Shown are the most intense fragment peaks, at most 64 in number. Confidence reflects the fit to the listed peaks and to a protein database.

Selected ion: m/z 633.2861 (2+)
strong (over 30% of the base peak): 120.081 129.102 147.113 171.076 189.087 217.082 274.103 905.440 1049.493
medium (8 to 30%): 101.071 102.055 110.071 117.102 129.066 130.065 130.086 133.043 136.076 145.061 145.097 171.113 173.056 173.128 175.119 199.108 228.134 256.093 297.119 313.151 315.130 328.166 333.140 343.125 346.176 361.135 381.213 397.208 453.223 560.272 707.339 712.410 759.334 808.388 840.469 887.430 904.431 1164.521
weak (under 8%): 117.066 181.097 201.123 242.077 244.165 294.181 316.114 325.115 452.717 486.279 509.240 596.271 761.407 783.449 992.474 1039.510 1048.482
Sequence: unassigned

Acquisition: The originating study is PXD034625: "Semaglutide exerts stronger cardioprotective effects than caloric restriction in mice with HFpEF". Sample organism: Mus musculus. Sample conditions: material: blood plasma. Protease used: trypsin. Dissociation method: HCD.